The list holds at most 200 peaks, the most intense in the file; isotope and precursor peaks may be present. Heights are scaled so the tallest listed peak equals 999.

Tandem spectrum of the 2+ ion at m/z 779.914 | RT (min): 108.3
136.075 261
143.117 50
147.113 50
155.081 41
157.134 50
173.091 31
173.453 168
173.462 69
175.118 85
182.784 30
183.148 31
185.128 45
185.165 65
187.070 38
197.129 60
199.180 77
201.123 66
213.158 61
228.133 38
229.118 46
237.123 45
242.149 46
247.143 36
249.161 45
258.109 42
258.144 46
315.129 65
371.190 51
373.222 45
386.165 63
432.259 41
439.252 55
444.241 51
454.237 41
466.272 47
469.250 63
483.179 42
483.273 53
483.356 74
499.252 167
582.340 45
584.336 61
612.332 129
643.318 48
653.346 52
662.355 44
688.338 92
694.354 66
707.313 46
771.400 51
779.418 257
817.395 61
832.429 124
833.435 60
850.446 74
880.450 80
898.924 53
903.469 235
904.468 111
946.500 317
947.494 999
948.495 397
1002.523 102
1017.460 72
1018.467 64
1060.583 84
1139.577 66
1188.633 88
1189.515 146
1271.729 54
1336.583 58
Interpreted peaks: 157.134 a2; 175.118 y1; 185.128 b2; 242.149 b3; 258.109 internal AGE; 258.144 internal VSA; 315.129 internal GEQ; 371.190 b4; 386.165 internal AGEQ; 432.259 y4; 499.252 b5; 584.336 a6; 612.332 b6; 694.354 y6; 771.400 prec-NH3++; 832.429 y8-H2O; 833.435 y8-H2O iso1; 850.446 y8; 947.494 y9; 948.495 y9 iso1; 1060.583 y10; 1188.633 y11
Best candidate: IAGEQLPGVFN(+0.98)VSAR (95%)
Elemental formula: C69H111N19O22
Calculated monoisotopic mass: 1557.8151 Da
Intensity explained: 43%
Bonds covered: 9 of 14
Order taken from the database: I1-A2, G8-V9, F10-N11, V12-A14

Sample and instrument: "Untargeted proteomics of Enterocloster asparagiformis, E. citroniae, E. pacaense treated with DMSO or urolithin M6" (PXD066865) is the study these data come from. Recorded for this sample: material: cell lysate; treatment: vehicle (DMSO); time: 4 h. The sample was digested using trypsin. Mass spectrometer used: Orbitrap Fusion.